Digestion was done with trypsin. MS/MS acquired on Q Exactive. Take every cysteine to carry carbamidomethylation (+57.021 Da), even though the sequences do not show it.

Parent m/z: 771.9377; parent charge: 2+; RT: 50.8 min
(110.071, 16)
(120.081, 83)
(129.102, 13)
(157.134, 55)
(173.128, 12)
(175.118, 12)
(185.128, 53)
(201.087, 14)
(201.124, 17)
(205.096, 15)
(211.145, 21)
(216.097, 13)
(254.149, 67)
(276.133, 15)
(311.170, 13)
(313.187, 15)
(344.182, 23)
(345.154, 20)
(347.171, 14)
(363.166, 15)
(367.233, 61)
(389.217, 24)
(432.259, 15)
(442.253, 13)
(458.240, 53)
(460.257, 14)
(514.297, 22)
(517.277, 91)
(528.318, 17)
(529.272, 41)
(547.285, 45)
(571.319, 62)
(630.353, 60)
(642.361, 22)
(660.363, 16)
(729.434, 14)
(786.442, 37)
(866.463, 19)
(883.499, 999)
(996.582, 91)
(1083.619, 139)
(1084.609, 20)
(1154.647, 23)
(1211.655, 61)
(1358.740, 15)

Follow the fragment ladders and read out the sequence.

The precursor sits at m/z 771.9377 with charge 2+, so the neutral mass is 1541.861 Da.

y ladder (C-terminus first), start = water + proton (19.018):
y1 175.118: +156.100 = R
y(n) 517.277: +342.159 = a stretch of undetermined residues
y(n) 630.353: +113.076 = L/I
y(n) 729.434: +99.081 = V
y(n) 786.442: +57.008 = G
y(n) 883.499: +97.057 = P
y(n) 996.582: +113.083 = L/I
y(n) 1083.619: +87.037 = S
y(n) 1154.647: +71.028 = A
y(n) 1211.655: +57.008 = G
y(n) 1358.740: +147.085 = F
Step from the final y ion to the whole peptide (MH+): 184.13 = a gap that fits A + L/I (order open)

b ladder (N-terminus first), start = proton (1.007):
b2 185.128: +184.121 = a gap that fits A + L/I (order open)
b4 389.217: +204.089 = a gap that fits F + G (order open)
b5 460.257: +71.040 = A
b6 547.285: +87.028 = S
b7 660.363: +113.078 = L/I

So far the sequence reads [gap 184.121]FGASLPGVL[gap 342.159]R, with masses in place of the unread parts. Mass does not tell L from I, so L stands for either.

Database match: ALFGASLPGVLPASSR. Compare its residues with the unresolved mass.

Gap 184.121 -> AL (184.121)
Gap 342.159 -> PASS (342.154)
Calculated mass 1541.857 Da; observed 1541.861 Da.

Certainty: near certain, 99%
Peaks accounted for:
- F immonium, 120.08
- a2, 157.13
- internal SL-CO, 173.13
- y1, 175.12
- b2, 185.13
- internal SL, 201.12
- internal FG, 205.10
- internal LP, 211.15
- internal GAS, 216.10
- internal PGV, 254.15
- internal FGA, 276.13
- internal FGAS, 363.17
- internal LPGV, 367.23
- b4, 389.22
- a5, 432.26
- y9++, 442.25
- b5, 460.26
- y5, 517.28
- b6-H2O, 529.27
- b6, 547.29
- y6, 630.35
- b7-H2O, 642.36
- b7, 660.36
- y7, 729.43
- y8, 786.44
- y9-NH3, 866.46
- y9, 883.50
- y10, 996.58
- y11, 1083.62
- y12, 1154.65
- y13, 1211.66
- y14, 1358.74